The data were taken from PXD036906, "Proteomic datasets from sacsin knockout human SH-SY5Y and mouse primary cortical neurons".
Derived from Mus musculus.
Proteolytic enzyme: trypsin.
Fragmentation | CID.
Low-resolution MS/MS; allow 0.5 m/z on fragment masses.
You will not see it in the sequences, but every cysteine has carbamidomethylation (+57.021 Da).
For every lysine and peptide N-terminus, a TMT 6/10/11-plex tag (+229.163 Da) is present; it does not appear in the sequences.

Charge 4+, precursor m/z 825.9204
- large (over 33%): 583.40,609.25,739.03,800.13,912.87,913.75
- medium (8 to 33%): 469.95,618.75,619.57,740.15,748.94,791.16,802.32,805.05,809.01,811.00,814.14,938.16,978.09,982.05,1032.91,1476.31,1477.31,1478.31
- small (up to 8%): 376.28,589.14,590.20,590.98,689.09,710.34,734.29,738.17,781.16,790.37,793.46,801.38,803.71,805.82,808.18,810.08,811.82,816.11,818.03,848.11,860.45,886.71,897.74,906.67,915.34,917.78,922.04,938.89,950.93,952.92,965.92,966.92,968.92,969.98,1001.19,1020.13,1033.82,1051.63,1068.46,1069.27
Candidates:
- AFTELFQVACAKPPPMGLCDYPSSR	90%
Mods: only the fixed ones; Calculated monoisotopic mass: 3299.6547 Da; Precursor mass error: -0.7 ppm; Explained intensity: 41%; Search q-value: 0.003; Taxon: Mus musculus; Precursor neutral mass: 3299.652 Da
Ion assignments: 583.40 is b8^2; 609.25 is y5; 618.75 is b9^2; 739.03 is y13^2; 791.16 is b5; 912.87 is b12^2; 938.16 is b6; 1032.91 is y16^2; 1068.46 is y17^2; 1476.31 is y13